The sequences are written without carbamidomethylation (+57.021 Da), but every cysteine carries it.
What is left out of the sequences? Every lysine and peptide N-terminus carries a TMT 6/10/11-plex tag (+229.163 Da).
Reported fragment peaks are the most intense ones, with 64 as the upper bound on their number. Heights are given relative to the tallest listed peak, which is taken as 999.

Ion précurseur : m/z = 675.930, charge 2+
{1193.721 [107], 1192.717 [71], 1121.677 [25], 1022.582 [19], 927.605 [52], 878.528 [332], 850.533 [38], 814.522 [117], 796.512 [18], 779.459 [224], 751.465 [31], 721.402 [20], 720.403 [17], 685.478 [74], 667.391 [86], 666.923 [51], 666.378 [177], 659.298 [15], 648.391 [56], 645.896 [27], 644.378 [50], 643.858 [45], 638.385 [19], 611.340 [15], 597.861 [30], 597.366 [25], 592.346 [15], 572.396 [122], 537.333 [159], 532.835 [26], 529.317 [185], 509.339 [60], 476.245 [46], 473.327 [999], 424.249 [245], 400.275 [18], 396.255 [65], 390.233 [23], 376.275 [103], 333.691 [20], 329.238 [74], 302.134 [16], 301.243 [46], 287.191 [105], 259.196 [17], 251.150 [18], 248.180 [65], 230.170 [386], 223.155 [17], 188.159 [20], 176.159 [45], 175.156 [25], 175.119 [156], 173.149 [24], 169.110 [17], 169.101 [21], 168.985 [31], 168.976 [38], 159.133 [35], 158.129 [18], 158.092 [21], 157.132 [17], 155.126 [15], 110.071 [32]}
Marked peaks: 110.071 Imm-H | 223.155 internal HI-CO | 230.170 tag ion | 251.150 internal HI | 259.196 a(1) | 287.191 b(1) | 333.691 b(4)(2+) | 376.275 y(1) | 390.233 b(5)(2+) | 396.255 a(2) | 424.249 b(2) | 473.327 y(2) | 509.339 a(3) | 532.835 y(7)(2+) | 537.333 b(3) | 572.396 y(3) | 638.385 a(4) | 666.378 b(4) | 666.923 parent-H2O(2+) | 685.478 y(4) | 751.465 a(5) | 779.459 b(5) | 796.512 y(5)-H2O | 814.522 y(5) | 850.533 a(6) | 878.528 b(6) | 927.605 y(6)
Peptide: GHIELVPK (firm, 99%)
PTMs: only the fixed ones
Molecular formula: C57[13C]8H109N13[15N]2O15
Bond coverage: 7 of 7
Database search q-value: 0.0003
Organism: Oceanidesulfovibrio marinus
Order not fixed by the main ion series: none

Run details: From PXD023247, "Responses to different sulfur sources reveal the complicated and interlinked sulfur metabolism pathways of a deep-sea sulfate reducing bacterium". The sample originates from Oceanidesulfovibrio marinus. Sample details: run type: fraction series; strain: CS1; material: cells. For digestion, trypsin was used. The fragmentation method was HCD, and the measurements were made on Q Exactive Plus.